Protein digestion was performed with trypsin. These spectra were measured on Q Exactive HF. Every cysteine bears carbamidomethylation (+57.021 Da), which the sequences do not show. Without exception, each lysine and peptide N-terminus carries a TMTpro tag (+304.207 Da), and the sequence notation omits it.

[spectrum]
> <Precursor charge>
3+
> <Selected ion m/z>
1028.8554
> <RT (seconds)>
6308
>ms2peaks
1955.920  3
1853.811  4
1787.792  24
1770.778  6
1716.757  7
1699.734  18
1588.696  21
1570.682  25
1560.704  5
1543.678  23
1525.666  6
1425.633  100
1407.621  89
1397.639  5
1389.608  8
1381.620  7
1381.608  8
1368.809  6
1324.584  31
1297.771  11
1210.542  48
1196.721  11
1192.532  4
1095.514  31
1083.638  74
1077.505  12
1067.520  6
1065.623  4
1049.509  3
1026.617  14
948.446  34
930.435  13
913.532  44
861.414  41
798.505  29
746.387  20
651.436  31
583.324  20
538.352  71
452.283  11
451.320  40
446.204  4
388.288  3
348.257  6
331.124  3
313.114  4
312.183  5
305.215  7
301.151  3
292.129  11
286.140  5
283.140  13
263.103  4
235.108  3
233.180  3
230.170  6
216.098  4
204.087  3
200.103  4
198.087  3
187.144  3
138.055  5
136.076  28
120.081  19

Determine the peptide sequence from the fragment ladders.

The neutral mass of the precursor (m/z 1028.8554, 3+) is 3083.544 Da.

y series, C-terminal end first, starting from the mass of water plus a proton (19.018):
y1 451.320: +432.302 = K(+304.21)
y2 538.352: +87.032 = S
y3 651.436: +113.084 = L/I
y4 798.505: +147.069 = F
y5 913.532: +115.027 = D
y6 1026.617: +113.085 = L/I
y7 1083.638: +57.021 = G
y8 1196.721: +113.083 = L/I
y9 1297.771: +101.050 = T
y10 1368.809: +71.038 = A
Step from the final y ion to the whole peptide (MH+): 1715.74 = an open gap

Starting from a proton (1.007), the b series reads from the N-terminus:
b1 452.283: +451.276 = F with the terminal +304.21
b2 583.324: +131.041 = M
b3 746.387: +163.063 = Y
b4 861.414: +115.027 = D
b5 948.446: +87.032 = S
b6 1095.514: +147.068 = F
b7 1210.542: +115.028 = D
b8 1324.584: +114.042 = N
b9 1425.633: +101.049 = T
b10 1588.696: +163.063 = Y
b11 1716.757: +128.061 = Q
b12 1787.792: +71.035 = A

The peptide FMYDSFDNTYQATIGIDFLSK is the match, with a theoretical mass of 3083.545 Da. Note that the steps do not separate L from I.

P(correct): 99%
Ions assigned: b9 at 1425.633 | b9-H2O at 1407.621 | y7 at 1083.638 | y2 at 538.352 | b7 at 1210.542 | y5 at 913.532 | b4 at 861.414 | y1 at 451.320 | b5 at 948.446 | b8 at 1324.584 | b6 at 1095.514 | y3 at 651.436 | y4 at 798.505 | imm(Y) at 136.076 | b10-H2O at 1570.682 | b12 at 1787.792 | b10 at 1588.696 | b2 at 583.324 | b3 at 746.387 | imm(F) at 120.081 | b11-NH3 at 1699.734 | y6 at 1026.617 | b5-H2O at 930.435 | int QAT-H2O at 283.140 | b6-H2O at 1077.505 | b1 at 452.283 | y8 at 1196.721 | y9 at 1297.771 | int YQ at 292.129 | b11 at 1716.757 | tag ion at 305.215 | a6 at 1067.520 | b12-NH3 at 1770.778 | y10 at 1368.809 | a9 at 1397.639 | a10 at 1560.704 | int GID at 286.140 | int QA at 200.103 | int NT at 216.098 | int DNT-H2O at 313.114 | b7-H2O at 1192.532 | y7-H2O at 1065.623 | int FD at 263.103 | int DNT at 331.124 | int SF at 235.108 | int NT-H2O at 198.087 | int QAT at 301.151